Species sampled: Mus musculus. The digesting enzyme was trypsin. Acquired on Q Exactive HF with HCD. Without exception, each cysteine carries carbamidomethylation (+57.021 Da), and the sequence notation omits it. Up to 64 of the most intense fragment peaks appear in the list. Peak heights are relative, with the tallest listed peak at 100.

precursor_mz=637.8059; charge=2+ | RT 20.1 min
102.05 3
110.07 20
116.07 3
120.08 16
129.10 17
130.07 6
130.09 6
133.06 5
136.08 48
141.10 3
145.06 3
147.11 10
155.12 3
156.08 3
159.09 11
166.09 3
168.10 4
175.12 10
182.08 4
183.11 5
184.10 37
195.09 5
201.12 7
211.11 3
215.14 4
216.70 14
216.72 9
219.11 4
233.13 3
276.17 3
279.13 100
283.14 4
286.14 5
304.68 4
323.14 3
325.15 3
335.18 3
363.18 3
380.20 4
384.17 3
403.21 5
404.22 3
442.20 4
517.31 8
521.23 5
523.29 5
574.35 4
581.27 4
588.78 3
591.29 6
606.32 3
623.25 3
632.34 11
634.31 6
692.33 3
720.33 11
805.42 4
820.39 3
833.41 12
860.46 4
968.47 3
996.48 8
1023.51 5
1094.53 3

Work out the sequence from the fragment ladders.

The 2+ precursor ion, m/z 637.8059, has neutral mass 1273.597 Da.

y series, C-terminal residue first, counted from water plus a proton (19.018):
y1 182.08: +163.06 = Y
y2 279.13: +97.05 = P
y3 442.20: +163.07 = Y
Delta mass, final y ion to intact peptide (MH+): 832.40 = a gap, left open

Beginning at a proton (1.007), read the b ions from the N-terminus:
b 363.18: +362.17 = a gap, left open
b 591.29: +228.11 = a gap that may be D + L/I, or E + V, or M + P (this step gives no order)
b 720.33: +129.04 = E
b 833.41: +113.08 = L/I
b 996.48: +163.07 = Y
Whole peptide (MH+, less water) minus the last b ion: 260.11 = a gap that may be L/I + M(+15.99), or P + Y (this step gives no order)

Result: <gap 362.17><gap 228.11>ELYPY, incomplete where a mass is shown. Leu and Ile weigh the same, so both are written L.

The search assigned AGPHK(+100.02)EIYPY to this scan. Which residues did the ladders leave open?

AGPH weighs 362.170, for the gap of 362.17.
K(+100.02) weighs 228.111, for the gap of 228.11.
Whole peptide: calculated 1273.598 Da, measured 1273.597.

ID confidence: fairly confident
Assignments: y1+ = 182.08 | y2+ = 279.13 | y3+ = 442.20 | b4+ = 363.18 | b5+ = 591.29 | b6+ = 720.33 | b7+ = 833.41 | b8+ = 996.48 | a4+ = 335.18 | a7+ = 805.42 | K(+100.02)EIY internal = 634.31 | Imm-E = 102.05 | Imm-H = 110.07 | Imm-Y = 136.08